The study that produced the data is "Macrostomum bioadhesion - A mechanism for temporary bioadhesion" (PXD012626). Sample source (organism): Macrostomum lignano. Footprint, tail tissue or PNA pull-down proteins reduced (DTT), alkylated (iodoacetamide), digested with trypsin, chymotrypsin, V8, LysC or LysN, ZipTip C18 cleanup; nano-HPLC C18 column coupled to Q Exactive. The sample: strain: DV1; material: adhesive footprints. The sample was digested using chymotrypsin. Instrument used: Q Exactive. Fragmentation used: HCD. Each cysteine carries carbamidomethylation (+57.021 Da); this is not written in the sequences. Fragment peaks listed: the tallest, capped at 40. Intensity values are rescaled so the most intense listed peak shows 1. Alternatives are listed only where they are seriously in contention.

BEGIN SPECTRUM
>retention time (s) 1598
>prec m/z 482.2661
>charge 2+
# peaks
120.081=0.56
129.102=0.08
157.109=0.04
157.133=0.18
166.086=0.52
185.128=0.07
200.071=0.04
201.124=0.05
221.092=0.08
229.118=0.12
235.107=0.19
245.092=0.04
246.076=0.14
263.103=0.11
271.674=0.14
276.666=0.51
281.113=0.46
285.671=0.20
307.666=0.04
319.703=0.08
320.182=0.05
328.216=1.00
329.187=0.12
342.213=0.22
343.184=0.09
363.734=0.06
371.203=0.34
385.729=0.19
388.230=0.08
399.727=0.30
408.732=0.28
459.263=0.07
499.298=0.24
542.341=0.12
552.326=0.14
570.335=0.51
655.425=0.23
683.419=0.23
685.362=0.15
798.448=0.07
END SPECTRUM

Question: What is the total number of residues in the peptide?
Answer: The peptide is 8 residues long.

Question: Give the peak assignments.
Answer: 120.081: imm F, 157.133: int(AI-CO), 166.086: y1, 185.128: int(AI), 201.124: int(ID-CO), 229.118: int(ID), 263.103: y2-H2O, 276.666: b5-H2O++, 281.113: y2, 285.671: b5++, 342.213: b6++, 371.203: b3, 399.727: b7++, 499.298: b4, 542.341: a5, 552.326: b5-H2O, 570.335: b5, 655.425: a6, 683.419: b6, 798.448: b7

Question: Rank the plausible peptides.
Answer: RVDKAIDF [99%]

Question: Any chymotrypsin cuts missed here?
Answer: None present.

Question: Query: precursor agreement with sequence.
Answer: The calculated m/z equals 482.2665; accordingly, the error equals -0.9 ppm.

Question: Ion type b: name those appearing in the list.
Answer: b3, b4, b5, b6 and b7.